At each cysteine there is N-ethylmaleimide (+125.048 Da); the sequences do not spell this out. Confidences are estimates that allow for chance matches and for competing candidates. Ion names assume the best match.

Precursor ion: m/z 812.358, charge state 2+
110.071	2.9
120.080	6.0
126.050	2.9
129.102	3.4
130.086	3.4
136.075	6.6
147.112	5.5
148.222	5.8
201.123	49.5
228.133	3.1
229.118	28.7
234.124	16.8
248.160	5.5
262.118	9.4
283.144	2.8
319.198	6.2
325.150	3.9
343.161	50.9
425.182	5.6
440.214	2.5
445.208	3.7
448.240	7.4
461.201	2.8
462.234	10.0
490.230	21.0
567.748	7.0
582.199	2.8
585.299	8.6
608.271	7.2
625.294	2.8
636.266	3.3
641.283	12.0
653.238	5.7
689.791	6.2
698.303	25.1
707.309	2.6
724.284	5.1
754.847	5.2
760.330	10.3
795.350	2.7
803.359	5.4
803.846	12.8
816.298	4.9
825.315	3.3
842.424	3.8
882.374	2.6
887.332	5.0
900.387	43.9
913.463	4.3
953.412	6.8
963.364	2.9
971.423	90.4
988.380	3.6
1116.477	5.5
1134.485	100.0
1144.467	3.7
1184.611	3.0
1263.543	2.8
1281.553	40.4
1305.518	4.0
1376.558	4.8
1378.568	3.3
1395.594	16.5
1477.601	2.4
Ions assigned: 110.071 imm. H, 120.080 imm. F, 129.102 y1-18, 130.086 y1-17, 136.075 imm. Y, 147.112 y1, 201.123 a2, 228.133 int. LN, 229.118 b2, 234.124 int. NF-28, 248.160 y2, 262.118 int. NF, 319.198 y3, 325.150 b3-18, 343.161 b3, 425.182 int. NFY, 448.240 y4, 462.234 a4, 490.230 b4, 567.748 y9(2+), 582.199 int. SCHE, 585.299 y5, 636.266 b5-17, 641.283 y10(2+), 689.791 y11-17(2+), 698.303 y11(2+), 707.309 b6-17, 754.847 y12(2+), 795.350 y6-18, 803.359 precursor-18(2+), 803.846 precursor-17(2+), 882.374 y7-18, 900.387 y7, 953.412 y8-18, 971.423 y8, 1116.477 y9-18, 1134.485 y9, 1263.543 y10-18, 1281.553 y10, 1305.518 b10, 1376.558 b11, 1378.568 y11-17, 1395.594 y11, 1477.601 b12
Sequences that fit:
  DLNFYASCHEATK - secure
Modified residues: only the fixed ones; Calculated mass: 1622.7035 Da; Intensity explained: 89%; Bond coverage: 11 of 12; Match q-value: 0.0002; Measured neutral mass: 1622.701 Da; Residues the ladder does not order: S7-C8

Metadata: The study's record names Yarrowia lipolytica and Rhodotorula toruloides. Sample details: strain: IFO0880; material: cells; method: label-free data-dependent acquisition, Orbitrap Fusion Lumos. Enzyme used for proteolysis: trypsin. MS2 fragmentation method: HCD.